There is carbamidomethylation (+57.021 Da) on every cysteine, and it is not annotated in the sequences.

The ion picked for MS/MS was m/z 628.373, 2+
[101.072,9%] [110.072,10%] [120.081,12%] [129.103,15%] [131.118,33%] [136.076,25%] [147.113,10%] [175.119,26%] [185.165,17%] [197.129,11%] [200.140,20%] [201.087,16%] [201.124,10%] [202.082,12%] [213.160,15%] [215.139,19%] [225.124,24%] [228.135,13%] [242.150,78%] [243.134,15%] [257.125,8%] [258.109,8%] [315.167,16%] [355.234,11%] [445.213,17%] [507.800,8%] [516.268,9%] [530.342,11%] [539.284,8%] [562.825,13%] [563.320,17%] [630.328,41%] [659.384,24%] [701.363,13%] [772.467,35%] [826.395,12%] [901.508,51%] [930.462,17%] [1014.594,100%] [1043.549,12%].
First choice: LQLEIENLKR 99%
Modified residues: none; Molecular formula: C55H98N16O17; Calculated mass: 1254.7296 Da; Bond coverage: 6 of 9; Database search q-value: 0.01; Precursor neutral mass: 1254.731 Da; Residues whose order the peaks leave open: L1-Q2, N7-K9
Annotation: 175.119: y1, 530.342: y4, 659.384: y5, 772.467: y6, 901.508: y7, 1014.594: y8, 507.800: y8^2+, 242.150: b2, 355.234: b3, 562.825: y9-H2O^2+, 563.320: y9-NH3^2+, 225.124: b2-NH3, 200.140: int NL-CO, 215.139: int LE-CO, 228.135: int NL, 243.134: int LE, 101.072: imm. Q

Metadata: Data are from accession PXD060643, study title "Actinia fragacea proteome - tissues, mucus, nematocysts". Species: Actinia fragacea. Experimental condition: extract: SDT buffer protein extract, trypsin digest. Protein digestion was performed with trypsin. Spectra were acquired by HCD fragmentation; the instrument was Q Exactive HF.